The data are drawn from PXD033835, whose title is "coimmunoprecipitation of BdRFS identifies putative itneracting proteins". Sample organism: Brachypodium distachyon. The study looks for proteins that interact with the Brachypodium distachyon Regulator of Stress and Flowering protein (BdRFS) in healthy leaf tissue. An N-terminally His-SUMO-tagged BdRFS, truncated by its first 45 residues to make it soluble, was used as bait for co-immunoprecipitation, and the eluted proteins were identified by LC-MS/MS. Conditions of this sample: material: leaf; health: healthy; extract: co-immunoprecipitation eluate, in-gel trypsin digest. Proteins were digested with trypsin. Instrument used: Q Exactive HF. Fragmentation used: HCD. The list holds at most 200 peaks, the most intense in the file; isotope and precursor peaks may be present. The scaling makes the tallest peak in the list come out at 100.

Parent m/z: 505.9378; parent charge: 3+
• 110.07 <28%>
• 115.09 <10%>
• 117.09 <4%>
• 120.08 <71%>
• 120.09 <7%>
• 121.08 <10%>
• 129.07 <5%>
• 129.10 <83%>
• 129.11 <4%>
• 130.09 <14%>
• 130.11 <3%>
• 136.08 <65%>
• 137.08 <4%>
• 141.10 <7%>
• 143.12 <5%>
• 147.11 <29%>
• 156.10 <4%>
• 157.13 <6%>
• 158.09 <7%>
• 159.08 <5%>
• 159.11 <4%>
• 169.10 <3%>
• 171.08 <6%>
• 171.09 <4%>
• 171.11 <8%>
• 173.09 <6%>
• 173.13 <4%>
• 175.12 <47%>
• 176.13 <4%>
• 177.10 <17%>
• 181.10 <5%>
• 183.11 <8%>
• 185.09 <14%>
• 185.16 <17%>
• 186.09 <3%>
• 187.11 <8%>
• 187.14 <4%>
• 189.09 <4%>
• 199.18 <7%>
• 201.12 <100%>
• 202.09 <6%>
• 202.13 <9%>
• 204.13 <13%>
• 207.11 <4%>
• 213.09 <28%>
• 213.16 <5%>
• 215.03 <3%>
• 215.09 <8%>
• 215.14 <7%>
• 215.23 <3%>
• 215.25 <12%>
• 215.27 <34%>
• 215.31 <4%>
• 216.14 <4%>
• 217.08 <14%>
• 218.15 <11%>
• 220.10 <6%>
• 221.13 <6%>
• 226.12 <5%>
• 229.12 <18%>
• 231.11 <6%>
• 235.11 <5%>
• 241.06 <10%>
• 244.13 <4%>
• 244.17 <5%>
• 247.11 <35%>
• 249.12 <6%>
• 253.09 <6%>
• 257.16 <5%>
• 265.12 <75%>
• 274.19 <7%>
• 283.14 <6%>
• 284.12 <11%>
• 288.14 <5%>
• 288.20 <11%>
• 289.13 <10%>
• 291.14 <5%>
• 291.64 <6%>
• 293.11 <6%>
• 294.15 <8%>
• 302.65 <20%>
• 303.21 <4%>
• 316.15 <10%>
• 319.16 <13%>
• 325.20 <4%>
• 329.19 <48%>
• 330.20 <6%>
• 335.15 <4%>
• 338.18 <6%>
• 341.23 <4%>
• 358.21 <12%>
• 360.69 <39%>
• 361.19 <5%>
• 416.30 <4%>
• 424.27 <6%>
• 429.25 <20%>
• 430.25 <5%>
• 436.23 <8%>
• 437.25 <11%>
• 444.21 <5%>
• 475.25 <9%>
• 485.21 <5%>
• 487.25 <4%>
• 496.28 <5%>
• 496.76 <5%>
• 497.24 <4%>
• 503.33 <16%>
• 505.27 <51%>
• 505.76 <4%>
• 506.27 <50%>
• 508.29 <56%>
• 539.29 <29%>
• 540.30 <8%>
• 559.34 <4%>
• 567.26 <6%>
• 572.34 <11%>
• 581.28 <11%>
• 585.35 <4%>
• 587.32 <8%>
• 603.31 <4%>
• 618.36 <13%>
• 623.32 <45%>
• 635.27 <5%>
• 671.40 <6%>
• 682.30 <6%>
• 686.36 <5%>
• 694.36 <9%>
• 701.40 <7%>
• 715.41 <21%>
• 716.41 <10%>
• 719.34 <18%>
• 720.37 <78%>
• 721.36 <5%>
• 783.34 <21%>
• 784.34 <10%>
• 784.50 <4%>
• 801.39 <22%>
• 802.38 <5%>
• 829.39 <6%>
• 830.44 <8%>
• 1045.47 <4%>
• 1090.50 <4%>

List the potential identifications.
RPAVDFDPDSLRK, 99%

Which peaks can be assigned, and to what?
129.10 = y(1)-H2O, 120.08 = F immonium, 623.32 = y(11)-NH3++, 539.29 = b(5), 147.11 = y(1), 801.39 = b(7), 715.41 = y(6), 503.33 = y(4), 130.09 = y(1)-NH3, 618.36 = y(5), 358.21 = y(6)++, 716.41 = y(6) 13C, 121.08 = F immonium 13C, 830.44 = y(7), 540.30 = b(5) 13C, 424.27 = b(4), 686.36 = b(6), 325.20 = b(3), 129.11 = a(1), 303.21 = y(2), 416.30 = y(3), 130.11 = y(1)-H2O 13C

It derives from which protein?
Uncharacterized protein (LOC100840963, I1IV18), residues 149 to 161.